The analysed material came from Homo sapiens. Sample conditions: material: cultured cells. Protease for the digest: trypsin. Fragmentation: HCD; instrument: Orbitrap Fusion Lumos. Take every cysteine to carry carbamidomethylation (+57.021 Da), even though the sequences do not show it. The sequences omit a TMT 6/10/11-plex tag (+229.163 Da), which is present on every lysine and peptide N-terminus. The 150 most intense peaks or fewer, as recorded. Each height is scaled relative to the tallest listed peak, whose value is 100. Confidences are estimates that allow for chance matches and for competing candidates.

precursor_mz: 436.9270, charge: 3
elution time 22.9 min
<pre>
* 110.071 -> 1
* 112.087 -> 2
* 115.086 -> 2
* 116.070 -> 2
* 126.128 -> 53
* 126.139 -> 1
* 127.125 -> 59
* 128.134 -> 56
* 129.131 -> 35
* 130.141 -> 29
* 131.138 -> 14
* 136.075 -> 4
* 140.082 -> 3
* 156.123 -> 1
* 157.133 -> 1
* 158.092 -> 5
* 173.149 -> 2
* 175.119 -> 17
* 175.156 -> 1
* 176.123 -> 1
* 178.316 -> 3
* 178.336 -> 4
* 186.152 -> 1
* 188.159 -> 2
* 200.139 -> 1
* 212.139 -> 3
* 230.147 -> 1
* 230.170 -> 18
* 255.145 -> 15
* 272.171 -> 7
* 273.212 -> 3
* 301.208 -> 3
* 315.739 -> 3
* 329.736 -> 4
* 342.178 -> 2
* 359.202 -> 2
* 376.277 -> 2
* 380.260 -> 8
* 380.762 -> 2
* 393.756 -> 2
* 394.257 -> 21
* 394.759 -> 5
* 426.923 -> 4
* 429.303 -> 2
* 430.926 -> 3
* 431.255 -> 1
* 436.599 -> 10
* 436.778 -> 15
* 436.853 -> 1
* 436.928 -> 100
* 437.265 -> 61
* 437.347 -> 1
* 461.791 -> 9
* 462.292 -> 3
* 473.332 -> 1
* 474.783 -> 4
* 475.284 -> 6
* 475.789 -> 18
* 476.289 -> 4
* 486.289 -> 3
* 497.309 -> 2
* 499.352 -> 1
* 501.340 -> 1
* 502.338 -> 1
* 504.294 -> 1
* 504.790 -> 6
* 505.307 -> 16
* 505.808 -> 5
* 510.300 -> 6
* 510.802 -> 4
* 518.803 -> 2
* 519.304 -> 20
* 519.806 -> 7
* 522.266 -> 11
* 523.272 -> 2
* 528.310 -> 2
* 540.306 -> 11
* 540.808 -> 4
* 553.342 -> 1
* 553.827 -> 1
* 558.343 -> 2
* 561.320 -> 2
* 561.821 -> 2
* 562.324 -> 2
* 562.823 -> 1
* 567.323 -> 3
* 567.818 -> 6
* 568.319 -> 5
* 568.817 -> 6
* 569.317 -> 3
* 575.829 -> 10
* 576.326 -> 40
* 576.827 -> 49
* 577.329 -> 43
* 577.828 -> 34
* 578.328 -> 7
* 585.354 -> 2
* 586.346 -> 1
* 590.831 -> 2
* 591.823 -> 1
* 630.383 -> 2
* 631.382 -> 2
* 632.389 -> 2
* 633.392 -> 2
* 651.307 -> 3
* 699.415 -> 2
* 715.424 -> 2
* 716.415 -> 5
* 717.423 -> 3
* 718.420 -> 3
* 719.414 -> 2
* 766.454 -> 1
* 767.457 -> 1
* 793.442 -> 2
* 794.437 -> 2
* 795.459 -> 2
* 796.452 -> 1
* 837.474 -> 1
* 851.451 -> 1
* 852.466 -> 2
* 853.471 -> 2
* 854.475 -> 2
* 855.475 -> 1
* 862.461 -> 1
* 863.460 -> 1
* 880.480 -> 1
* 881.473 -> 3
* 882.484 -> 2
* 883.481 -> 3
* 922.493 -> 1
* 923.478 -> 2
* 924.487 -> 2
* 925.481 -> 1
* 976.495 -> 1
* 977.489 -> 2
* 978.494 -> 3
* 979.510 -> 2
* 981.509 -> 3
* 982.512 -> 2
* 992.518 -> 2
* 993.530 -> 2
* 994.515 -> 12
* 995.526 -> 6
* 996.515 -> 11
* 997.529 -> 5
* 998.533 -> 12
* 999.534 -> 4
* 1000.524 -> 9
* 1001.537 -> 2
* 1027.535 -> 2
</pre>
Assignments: {"175.119": "y1", "272.171": "y2", "359.202": "y3", "522.266": "y4", "651.307": "y5", "504.790": "y6^2", "301.208": "b1", "329.736": "b2^2", "394.257": "b3^2", "475.789": "b4^2", "519.304": "b5^2", "158.092": "y1-17", "255.145": "y2-17", "342.178": "y3-17", "510.300": "b5-18^2", "273.212": "a1", "430.926": "parent-18^3", "436.928": "parent^3", "112.087": "immonium R-17", "136.075": "immonium Y", "230.170": "cleaved tag", "126.128": "reporter", "127.125": "reporter", "128.134": "reporter", "129.131": "reporter", "130.141": "reporter", "131.138": "reporter", "176.123": "y1+i", "394.759": "b3^2+i", "437.265": "parent^3+i", "476.289": "b4^2+i", "510.802": "b5-18^2+i", "519.806": "b5^2+i", "523.272": "y4+i"}
Candidate peptides:
1) AKEYSPR, probability 0.99
Mods: only the fixed ones | Bond coverage: 6 of 6 | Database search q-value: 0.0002 | Neutral mass: 1307.759 Da | Order not shown by the fragments: none